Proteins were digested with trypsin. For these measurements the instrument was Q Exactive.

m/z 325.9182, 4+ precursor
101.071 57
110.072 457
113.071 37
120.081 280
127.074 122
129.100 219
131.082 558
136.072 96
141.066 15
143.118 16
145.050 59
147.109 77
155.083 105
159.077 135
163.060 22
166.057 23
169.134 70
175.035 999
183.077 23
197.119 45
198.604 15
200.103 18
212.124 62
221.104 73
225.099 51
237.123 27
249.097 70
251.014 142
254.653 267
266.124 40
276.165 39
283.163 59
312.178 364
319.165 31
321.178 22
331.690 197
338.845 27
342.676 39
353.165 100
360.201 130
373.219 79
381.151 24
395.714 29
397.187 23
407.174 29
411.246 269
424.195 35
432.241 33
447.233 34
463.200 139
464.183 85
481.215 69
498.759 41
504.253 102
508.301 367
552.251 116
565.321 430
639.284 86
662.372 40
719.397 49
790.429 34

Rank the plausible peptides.
1) SAQHSAGPGPVHR - 99%

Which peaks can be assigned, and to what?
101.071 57 Q immonium
110.072 457 H immonium
113.071 37 ?
120.081 280 ?
127.074 122 ?
129.100 219 ?
131.082 558 a2
136.072 96 ?
141.066 15 b2-18
143.118 16 ?
145.050 59 ?
147.109 77 ?
155.083 105 internal GP
159.077 135 b2
163.060 22 ?
166.057 23 ?
169.134 70 ?
175.035 999 ?
183.077 23 ?
197.119 45 ?
198.604 15 ?
200.103 18 internal AQ
212.124 62 ?
221.104 73 ?
225.099 51 internal HS
237.123 27 ?
249.097 70 ?
251.014 142 ?
254.653 267 y4^2+
266.124 40 internal QH
276.165 39 ?
283.163 59 y5^2+
312.178 364 y2
319.165 31 ?
321.178 22 ?
331.690 197 y6^2+
338.845 27 y10^3+
342.676 39 ?
353.165 100 ?
360.201 130 y7^2+
373.219 79 ?
381.151 24 ?
395.714 29 ?
397.187 23 b9^2+
407.174 29 ?
411.246 269 y3
424.195 35 b4
432.241 33 ?
447.233 34 ?
463.200 139 ?
464.183 85 ?
481.215 69 ?
498.759 41 y10-18^2+
504.253 102 ?
508.301 367 y4
552.251 116 ?
565.321 430 y5
639.284 86 b7
662.372 40 y6
719.397 49 y7
790.429 34 y8

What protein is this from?
Macrophage-capping protein (CAPG, A0A8V0ZG34), residues 272 to 284.